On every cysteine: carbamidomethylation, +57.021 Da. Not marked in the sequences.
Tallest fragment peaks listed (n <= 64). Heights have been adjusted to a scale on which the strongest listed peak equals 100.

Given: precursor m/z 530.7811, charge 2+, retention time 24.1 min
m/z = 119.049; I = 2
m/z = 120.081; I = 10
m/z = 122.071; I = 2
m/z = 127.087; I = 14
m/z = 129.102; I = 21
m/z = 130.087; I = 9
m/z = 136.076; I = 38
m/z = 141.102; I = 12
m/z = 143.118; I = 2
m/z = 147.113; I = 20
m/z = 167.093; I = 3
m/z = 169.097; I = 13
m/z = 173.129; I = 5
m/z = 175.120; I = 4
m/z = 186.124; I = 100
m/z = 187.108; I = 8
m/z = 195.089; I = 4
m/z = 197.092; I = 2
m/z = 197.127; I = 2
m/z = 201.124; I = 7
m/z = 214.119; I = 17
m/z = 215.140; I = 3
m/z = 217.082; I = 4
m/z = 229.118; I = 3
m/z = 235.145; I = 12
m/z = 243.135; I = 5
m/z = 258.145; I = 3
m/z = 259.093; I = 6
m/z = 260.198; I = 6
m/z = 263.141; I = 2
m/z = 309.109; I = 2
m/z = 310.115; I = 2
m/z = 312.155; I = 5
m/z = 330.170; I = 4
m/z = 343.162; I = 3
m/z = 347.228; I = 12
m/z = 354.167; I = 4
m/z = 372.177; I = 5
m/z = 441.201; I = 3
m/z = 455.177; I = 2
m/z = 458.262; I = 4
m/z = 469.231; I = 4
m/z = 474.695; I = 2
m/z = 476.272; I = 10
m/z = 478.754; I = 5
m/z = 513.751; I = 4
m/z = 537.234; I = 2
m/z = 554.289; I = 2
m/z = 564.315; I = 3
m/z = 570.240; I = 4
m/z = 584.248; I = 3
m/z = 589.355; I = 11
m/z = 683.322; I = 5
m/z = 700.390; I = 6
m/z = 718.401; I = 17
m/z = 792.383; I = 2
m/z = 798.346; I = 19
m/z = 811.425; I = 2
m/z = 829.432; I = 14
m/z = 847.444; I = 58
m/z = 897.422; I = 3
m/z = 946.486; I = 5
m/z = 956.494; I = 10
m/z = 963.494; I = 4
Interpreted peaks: 186.124 a2 | 847.444 y7 | 129.102 y1-H2O | 147.113 y1 | 214.119 b2 | 718.401 y6 | 829.432 y7-H2O | 347.228 y3 | 589.355 y5 | 476.272 y4 | 130.087 y1-NH3 | 201.124 int SL | 700.390 y6-H2O | 260.198 y2 | 259.093 int EE | 372.177 int EEL | 173.129 int SL-CO | 243.135 int EL | 354.167 int EEL-H2O | 458.262 y4-H2O | 217.082 int ES | 897.422 b8-NH3 | 215.140 int EL-CO | 343.162 b3 | 229.118 int VE | 197.092 b2-NH3 | 455.177 b4-NH3
Sequence: NVEELESLK (very strong, 99%)
Modified residues: none; Molecular formula: C45H77N11O18; Theoretical neutral mass: 1059.5448 Da; Intensity explained: 62%; Backbone bonds with an ion: 7 of 8; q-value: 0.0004; Measured neutral mass: 1059.548 Da

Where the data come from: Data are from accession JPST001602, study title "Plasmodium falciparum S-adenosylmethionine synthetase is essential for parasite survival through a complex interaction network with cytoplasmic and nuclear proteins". Sample conditions: organism: Plasmodium falciparum; strain: NF54; extract: streptavidin pull-down of biotinylated proteins; method: nanoLC-MS/MS Orbitrap Exploris 480 DDA positive mode. The proteins underwent trypsin digestion. Fragmentation mode: HCD.